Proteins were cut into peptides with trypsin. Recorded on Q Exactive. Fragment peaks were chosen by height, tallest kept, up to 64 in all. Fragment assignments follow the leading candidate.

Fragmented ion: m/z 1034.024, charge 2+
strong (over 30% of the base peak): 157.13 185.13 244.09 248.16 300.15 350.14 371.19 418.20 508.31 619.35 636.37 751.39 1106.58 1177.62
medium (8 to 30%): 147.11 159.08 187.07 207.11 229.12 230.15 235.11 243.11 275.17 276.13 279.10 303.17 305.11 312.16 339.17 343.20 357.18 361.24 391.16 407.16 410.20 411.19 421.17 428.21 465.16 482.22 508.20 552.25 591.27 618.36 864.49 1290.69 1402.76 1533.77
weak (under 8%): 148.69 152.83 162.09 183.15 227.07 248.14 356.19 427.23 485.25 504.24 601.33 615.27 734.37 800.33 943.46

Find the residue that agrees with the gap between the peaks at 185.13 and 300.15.
The residue mass of aspartate (D) is 115.03, which matches the gap of 115.02.

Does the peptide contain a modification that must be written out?
No modification to report.

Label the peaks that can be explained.
* 147.11 = y1 +K
* 248.16 = y2 +T
* 361.24 = y3 +L
* 508.31 = y4 +F
* 636.37 = y5 +Q
* 751.39 = y6 +D
* 864.49 = y7 +I
* 1106.58 = y9 +NQ
* 1177.62 = y10 +A
* 1290.69 = y11 +L
* 1533.77 = y13 +DQ
* 185.13 = b2 +AL
* 300.15 = b3 +D
* 371.19 = b4 +A
* 230.15 = y2-H2O
* 618.36 = y5-H2O
* 619.35 = y5-NH3
* 734.37 = y6-NH3
* 943.46 = b9-H2O
* 157.13 = a2
* 343.20 = a4
* 159.08 = internal-DA-CO
* 187.07 = internal-DA
* 207.11 = internal-AY-CO
* 229.12 = internal-LD
* 235.11 = internal-AY
* 243.11 = internal-NQ
* 244.09 = internal-DQ
* 248.14 = internal-QF-CO
* 276.13 = internal-QF
* 279.10 = internal-YD
* 350.14 = internal-DAY
* 356.19 = internal-NQI
* 357.18 = internal-DQL
* 391.16 = internal-DQF
* 407.16 = internal-YDQ
* 427.23 = internal-QLAN
* 428.21 = internal-DQLA
* 465.16 = internal-DAYD
* 504.24 = internal-IDQF

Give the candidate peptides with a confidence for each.
- ALDAYDQLANQIDQFLTK (99%)

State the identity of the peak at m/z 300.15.
The signal at m/z 300.15 is annotated b3: the first 3 residues (ALD), charge 1+.